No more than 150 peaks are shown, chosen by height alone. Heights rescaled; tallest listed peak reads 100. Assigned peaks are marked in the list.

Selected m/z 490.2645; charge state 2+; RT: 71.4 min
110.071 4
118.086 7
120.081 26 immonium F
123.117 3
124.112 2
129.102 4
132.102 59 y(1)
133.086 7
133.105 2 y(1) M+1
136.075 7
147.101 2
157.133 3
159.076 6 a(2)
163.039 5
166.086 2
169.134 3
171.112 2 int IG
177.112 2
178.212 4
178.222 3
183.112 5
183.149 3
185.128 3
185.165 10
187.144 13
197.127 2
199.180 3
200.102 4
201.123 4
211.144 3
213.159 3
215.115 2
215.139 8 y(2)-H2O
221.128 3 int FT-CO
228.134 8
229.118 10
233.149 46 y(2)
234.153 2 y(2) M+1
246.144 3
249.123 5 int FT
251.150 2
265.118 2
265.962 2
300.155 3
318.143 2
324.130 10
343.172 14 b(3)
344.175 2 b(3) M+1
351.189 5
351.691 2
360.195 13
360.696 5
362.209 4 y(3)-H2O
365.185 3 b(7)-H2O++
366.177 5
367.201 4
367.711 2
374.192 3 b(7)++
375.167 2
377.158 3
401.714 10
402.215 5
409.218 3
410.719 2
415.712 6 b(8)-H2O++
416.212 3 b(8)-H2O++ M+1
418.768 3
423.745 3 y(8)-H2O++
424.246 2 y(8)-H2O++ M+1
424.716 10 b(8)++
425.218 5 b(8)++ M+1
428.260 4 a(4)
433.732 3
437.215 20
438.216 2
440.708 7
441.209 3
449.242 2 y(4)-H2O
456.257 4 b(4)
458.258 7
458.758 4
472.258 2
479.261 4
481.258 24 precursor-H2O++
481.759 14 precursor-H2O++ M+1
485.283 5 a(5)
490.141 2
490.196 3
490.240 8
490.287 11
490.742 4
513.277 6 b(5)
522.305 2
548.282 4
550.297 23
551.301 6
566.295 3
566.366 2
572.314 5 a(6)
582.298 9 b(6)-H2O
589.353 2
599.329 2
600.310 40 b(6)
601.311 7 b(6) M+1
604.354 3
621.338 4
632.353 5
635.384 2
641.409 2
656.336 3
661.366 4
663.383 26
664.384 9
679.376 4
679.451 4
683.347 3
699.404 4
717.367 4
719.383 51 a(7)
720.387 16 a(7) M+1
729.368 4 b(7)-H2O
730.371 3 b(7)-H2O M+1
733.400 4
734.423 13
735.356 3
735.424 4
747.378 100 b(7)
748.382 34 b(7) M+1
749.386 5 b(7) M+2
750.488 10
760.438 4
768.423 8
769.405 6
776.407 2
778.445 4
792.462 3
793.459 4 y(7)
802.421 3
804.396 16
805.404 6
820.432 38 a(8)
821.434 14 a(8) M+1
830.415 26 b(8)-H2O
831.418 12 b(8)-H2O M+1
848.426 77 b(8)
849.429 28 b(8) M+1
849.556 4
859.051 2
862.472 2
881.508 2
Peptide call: DARIGSFTI, very high
PTMs: none | Error: +1.0 ppm | Matched intensity: 59% | Neutral mass: 978.514 Da | Order not shown by the fragments: D1-A2
Likely also present: KPIVQIAVI [z=2] - b(5) 566.37, b(6) 679.45, b(7) 750.49, b(8) 849.56

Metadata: The analysed material came from Homo sapiens. Sample conditions: extract: HLA-I bound peptides (immunoprecipitation). Note that the peptides were measured with no protease digestion. Fragmentation: HCD; instrument: Orbitrap Fusion Lumos.